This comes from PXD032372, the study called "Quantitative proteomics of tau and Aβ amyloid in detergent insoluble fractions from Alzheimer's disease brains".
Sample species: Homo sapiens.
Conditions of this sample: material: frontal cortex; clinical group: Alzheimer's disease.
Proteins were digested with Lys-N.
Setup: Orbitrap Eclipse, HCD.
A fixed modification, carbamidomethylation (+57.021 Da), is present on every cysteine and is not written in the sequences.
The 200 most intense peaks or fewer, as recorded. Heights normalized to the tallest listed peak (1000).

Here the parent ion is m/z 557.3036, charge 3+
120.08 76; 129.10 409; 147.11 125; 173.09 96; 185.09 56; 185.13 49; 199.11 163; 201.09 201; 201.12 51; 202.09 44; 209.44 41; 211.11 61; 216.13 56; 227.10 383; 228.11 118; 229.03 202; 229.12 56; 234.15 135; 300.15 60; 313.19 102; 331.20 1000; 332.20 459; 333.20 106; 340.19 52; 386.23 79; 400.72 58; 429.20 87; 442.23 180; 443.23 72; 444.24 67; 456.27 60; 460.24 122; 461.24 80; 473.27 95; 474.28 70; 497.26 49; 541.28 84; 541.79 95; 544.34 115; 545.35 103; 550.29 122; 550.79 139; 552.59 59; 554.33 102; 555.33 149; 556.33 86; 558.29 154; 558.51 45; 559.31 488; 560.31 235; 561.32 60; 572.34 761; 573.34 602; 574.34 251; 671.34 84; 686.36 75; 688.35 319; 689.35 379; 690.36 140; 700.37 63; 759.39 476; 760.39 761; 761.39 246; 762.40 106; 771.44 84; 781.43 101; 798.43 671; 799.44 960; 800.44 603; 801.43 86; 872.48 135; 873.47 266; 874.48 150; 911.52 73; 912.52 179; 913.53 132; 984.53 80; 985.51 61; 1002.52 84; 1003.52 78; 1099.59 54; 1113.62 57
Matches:
#1 KGLSSVPEIAEVEPSK, secure, 99%
Chemical formula: C73H124N18O26
Calculated monoisotopic mass: 1668.8934 Da
Explained intensity: 50%
Bond coverage: 12 of 15
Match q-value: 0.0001
Protein: Microtubule-associated protein 2 (MAP2, P11137)
Protein positions: 1017-1032
Species: Homo sapiens
Order taken from the database: K1-L3, P7-E8
Annotation: 331.20 is y(3), 572.34 is b(6), 798.43 is b(8), 559.31 is y(5), 759.39 is y(7), 332.20 is y(3) iso1, 129.10 is y(1)-H2O, 227.10 is internal-PE, 688.35 is y(6), 201.09 is internal-AE, 442.23 is y(4)-H2O, 199.11 is internal-PE-CO, 234.15 is y(2), 872.48 is y(8), 147.11 is y(1), 460.24 is y(4), 228.11 is internal-PE iso1, 544.34 is a(6), 333.20 is y(3) iso2, 313.19 is y(3)-H2O, 554.33 is b(6)-H2O, 173.09 is internal-AE-CO, 473.27 is b(5), 429.20 is internal-AEVE, 541.28 is y(10)-NH3(2+), 461.24 is y(4) iso1, 386.23 is b(4), 686.36 is y(13)(2+), 911.52 is b(9), 443.23 is y(4)-H2O iso1, 300.15 is internal-AEV, 456.27 is b(9)(2+), 185.09 is internal-PS, 216.13 is y(2)-H2O, 340.19 is internal-PEI, 201.12 is internal-LS, 202.09 is internal-AE iso1